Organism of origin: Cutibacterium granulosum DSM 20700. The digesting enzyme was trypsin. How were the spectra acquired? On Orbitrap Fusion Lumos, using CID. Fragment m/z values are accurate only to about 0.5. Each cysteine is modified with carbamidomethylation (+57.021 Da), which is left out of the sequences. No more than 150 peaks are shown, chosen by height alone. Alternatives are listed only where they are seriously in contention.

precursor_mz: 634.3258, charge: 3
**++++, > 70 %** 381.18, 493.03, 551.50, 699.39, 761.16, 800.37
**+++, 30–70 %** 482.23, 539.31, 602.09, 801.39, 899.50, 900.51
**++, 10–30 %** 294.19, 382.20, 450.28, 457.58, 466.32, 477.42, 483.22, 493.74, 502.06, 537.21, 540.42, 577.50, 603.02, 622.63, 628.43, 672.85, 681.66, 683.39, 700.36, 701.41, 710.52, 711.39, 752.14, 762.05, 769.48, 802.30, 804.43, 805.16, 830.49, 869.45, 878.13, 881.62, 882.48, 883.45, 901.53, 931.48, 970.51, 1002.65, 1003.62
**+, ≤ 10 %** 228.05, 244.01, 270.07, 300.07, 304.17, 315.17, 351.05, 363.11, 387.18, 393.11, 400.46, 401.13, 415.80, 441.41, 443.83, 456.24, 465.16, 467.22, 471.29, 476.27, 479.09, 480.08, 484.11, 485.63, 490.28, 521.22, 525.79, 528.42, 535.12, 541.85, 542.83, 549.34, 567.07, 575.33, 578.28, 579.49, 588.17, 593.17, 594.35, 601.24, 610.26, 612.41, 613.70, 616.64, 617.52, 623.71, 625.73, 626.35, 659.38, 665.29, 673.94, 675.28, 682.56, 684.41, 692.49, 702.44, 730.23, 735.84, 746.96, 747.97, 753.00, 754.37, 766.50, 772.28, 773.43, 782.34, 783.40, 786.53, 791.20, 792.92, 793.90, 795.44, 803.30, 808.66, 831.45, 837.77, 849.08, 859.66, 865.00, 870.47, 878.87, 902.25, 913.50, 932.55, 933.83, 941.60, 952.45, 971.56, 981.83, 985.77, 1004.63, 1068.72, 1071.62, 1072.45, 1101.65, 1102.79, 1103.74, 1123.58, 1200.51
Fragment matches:
- y2, 294.19
- y3, 381.18
- y4, 482.23
- y5, 539.31
- y6, 699.39
- y7, 800.37
- y8, 899.50
- y8^2+, 450.28
- y9, 970.51
- y9^2+, 485.63
- y10, 1071.62
- b6, 612.41
- b7, 683.39
- b8, 830.49
- b9, 931.48
- b9^2+, 466.32
- b10, 1002.65
- b10^2+, 502.06
- b11, 1101.65
- b11^2+, 551.50
- b12^2+, 602.09
- b14^2+, 710.52
- b15^2+, 761.16
- b16^2+, 804.43
- b17^2+, 878.13
- y7-H2O, 782.34
- b13-H2O^2+, 672.85
- p-H2O^3+, 628.43
- y3 M+1, 382.20
- y4 M+1, 483.22
- y5 M+1, 540.42
- b7 M+1, 684.41
- y6 M+1, 700.36
- y7 M+1, 801.39
- b8 M+1, 831.45
- y8 M+1, 900.51
- b9 M+1, 932.55
- y9 M+1, 971.56
- y10 M+1, 1072.45
- b11 M+1, 1102.79
Hits:
#1 RGVLAN(deam)AFTAVTCGTSFK - probable
Chemical formula: C83H133N23O26S | Calculated mass: 1899.9513 Da | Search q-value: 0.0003 | Protein match: Elongation factor G (fusA, A0A9X5LUN3) | Residues: 248-265 | Neutral mass: 1899.956 Da | Residues the ladder does not order: R1-N6